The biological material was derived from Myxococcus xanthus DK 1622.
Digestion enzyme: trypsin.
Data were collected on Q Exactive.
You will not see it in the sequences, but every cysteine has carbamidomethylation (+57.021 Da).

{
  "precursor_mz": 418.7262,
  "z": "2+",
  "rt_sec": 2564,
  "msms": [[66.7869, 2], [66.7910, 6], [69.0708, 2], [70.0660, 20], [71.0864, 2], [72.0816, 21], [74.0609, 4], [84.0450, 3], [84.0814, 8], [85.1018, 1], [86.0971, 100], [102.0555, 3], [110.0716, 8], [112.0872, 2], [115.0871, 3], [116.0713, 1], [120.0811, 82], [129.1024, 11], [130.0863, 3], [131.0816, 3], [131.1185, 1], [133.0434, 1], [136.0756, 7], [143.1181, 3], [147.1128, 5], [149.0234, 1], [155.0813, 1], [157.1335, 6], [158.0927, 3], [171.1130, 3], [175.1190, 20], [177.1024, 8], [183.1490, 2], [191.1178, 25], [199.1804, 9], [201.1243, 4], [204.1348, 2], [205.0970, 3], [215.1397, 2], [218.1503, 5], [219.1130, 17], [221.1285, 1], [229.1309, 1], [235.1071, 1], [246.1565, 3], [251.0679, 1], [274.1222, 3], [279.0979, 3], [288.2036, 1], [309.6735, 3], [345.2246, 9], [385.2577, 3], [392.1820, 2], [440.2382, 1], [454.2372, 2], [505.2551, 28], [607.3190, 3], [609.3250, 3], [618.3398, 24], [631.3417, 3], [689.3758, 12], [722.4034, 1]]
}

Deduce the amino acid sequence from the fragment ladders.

The neutral mass calculated from the precursor m/z 418.7262 and charge 2+ is 835.438 Da.

For the y series, read from the C-terminus and start from water plus a proton (19.018):
y1 175.1190: +156.1012 = R
y2 246.1565: +71.0375 = A
y3 345.2246: +99.0681 = V
y4 505.2551: +160.0305 = C(+57.02)
y5 618.3398: +113.0847 = L/I
y6 689.3758: +71.0360 = A
Remaining mass between the last y ion and MH+: 147.07 = F

The peptide in the match is FAICVAR, at 835.437 Da by calculation. The mass differences alone cannot distinguish L from I.

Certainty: very strong
Peak identities: 72.08 Imm-V, 86.10 Imm-L/I, 112.09 Imm-R-NH3, 120.08 Imm-F, 133.04 Imm-C(cam), 143.12 internal VA-CO, 158.09 y1-NH3, 171.11 internal VA, 175.12 y1, 191.12 a2, 219.11 b2, 229.13 y2-NH3, 246.16 y2, 274.12 internal IC, 309.67 y5++, 345.22 y3, 505.26 y4, 618.34 y5, 689.38 y6